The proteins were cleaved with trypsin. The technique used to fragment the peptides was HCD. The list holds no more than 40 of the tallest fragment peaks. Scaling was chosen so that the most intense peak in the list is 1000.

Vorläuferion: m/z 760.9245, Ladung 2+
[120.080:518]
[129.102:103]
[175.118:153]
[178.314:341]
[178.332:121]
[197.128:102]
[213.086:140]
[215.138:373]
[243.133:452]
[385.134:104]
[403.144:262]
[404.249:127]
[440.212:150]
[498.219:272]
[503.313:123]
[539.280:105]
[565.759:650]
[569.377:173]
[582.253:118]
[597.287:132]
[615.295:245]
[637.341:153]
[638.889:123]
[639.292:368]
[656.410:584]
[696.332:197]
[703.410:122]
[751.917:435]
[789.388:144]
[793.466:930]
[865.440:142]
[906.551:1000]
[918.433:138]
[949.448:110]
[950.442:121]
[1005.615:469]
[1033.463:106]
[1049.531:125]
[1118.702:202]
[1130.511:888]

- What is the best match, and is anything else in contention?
  DEGTLVLHSPLALR
Match confidence: almost certain

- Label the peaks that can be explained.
  175.12  y1
197.13  int. TL-H2O
215.14  int. TL
385.13  b4-H2O
403.14  b4
498.22  b5-H2O
503.31  y9++
569.38  y5
597.29  b6-H2O
615.30  b6
638.89  y12++
656.41  y6
703.41  y13++
751.92  p-H2O++
793.47  y7
865.44  b8
906.55  y8
1005.62  y9
1049.53  b10
1118.70  y10

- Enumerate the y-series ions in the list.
  y1, y5, y6, y7, y8, y9, y10, y12 and y13.